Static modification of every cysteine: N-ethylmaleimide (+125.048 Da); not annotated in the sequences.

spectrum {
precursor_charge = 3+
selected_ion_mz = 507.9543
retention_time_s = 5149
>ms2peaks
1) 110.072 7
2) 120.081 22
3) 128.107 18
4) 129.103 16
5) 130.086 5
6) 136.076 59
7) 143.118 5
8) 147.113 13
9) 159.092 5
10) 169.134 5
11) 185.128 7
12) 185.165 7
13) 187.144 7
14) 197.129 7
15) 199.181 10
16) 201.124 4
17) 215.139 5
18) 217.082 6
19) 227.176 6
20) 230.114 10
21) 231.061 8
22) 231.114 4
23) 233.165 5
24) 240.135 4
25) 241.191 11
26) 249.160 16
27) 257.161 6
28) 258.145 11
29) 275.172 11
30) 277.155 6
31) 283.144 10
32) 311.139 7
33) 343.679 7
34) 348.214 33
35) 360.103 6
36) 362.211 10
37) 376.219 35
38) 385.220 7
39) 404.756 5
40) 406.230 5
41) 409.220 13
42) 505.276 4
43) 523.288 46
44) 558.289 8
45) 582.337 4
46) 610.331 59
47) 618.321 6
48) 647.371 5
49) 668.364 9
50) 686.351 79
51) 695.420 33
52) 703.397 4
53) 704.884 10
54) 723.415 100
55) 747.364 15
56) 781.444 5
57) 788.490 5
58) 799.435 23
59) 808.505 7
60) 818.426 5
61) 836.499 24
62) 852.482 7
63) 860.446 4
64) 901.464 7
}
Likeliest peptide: IDRPAGIIYFTQK
Est. probability: 99%
Mods: none
Chemical formula: C71H112N18O19
Mass error: +3.9 ppm
Matched intensity: 71%
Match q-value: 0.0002
Protein: GH11341p (Rpn5, Q9V3Z4)
Organism: Drosophila melanogaster
Observed mass: 1520.841 Da
Order not shown by the fragments: P4-A5
Labelled peaks: 147.11 [y1]; 275.17 [y2]; 376.22 [y3]; 523.29 [y4]; 686.35 [y5]; 343.68 [y5++]; 799.44 [y6]; 647.37 [y11++]; 704.88 [y12++]; 385.22 [b3]; 277.16 [b5++]; 610.33 [b6]; 723.42 [b7]; 362.21 [b7++]; 836.50 [b8]; 129.10 [y1-H2O]; 130.09 [y1-NH3]; 257.16 [y2-H2O]; 258.15 [y2-NH3]; 505.28 [y4-H2O]; 201.12 [a2]; 582.34 [a6]; 695.42 [a7]; 808.51 [a8]; 199.18 [internal II-CO]; 227.18 [internal II]; 230.11 [internal TQ]; 283.14 [internal YF-CO]; 311.14 [internal YF]; 120.08 [imm F]; 136.08 [imm Y]

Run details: Sample from Drosophila melanogaster. Sample details: strain: S2R+; material: cells; silac mix: Hakai knockdown (heavy) vs lacZ control knockdown (light), forward. Digestion: trypsin. Acquired on Q Exactive Plus with HCD.